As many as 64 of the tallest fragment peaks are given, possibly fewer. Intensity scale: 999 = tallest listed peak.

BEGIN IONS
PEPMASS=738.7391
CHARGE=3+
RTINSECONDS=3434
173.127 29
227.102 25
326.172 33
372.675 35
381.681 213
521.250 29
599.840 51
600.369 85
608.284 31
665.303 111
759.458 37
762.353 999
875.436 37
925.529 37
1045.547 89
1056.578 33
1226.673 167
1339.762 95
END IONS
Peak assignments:
521.250,y5
608.284,y6 +S
665.303,y7 +G
762.353,y8 +P
381.681,y8²⁺
875.436,y9 +L
1045.547,y11 +GL
600.369,b6
925.529,b9 +PEV
1056.578,b10 +M
1226.673,b12 +LG
1339.762,b13 +L
372.675,y8-H2O²⁺
227.102,internal-PE
326.172,internal-PEV
ID: KTSLGLPEVMLGLLPGSGGTMR
Reliability: 90%
Modifications: none
Elemental formula: C96H168N26O29S2
Monoisotopic mass: 2213.1912 Da
Precursor mass error: +1.9 ppm
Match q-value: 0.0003
Stretches of unproven order: K1-L6, P7-V9, G18-R22

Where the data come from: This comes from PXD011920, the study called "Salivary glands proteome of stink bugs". Sample conditions: material: salivary glands (mature females); extract: soluble protein, trypsin digest. The sample was digested using trypsin. The spectra were recorded on Q Exactive Plus.